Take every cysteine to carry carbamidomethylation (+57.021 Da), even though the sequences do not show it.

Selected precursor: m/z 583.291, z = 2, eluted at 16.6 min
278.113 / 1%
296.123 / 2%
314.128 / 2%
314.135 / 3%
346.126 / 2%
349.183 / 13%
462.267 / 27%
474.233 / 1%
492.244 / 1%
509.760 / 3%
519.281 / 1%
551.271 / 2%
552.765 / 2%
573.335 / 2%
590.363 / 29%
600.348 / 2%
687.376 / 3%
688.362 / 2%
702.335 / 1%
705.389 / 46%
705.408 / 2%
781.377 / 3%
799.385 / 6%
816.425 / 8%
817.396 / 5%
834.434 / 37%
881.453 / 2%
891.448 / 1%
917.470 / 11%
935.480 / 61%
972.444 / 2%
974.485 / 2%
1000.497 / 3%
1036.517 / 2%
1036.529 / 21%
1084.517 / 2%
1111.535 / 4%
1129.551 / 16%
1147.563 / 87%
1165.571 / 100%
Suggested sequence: ETTEDKLSSR [high, 99%]
Mods: none | Formula: C46H80N14O21 | Calculated monoisotopic mass: 1164.5622 Da | Share of listed intensity explained: 73% | Backbone bonds with an ion: 7 of 9 | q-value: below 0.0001
Annotated peaks: 314.135 b3-18, 346.126 internal-TED, 349.183 y3, 462.267 y4, 509.760 y9-18^2, 573.335 y5-17, 590.363 y5, 687.376 y6-18, 688.362 y6-17, 705.389 y6, 799.385 b7-18, 816.425 y7-18, 817.396 b7, 834.434 y7, 917.470 y8-18, 935.480 y8, 1036.529 y9, 1165.571 prec

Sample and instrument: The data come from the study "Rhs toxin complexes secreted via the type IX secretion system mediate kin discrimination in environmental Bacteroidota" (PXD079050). The sample was obtained from Chryseobacterium nematophagum. Experimental condition: material: culture supernatant (secreted proteins); time: overnight culture; extract: TCA precipitation. The peptides come from proteins digested with trypsin. The data come from timsTOF HT.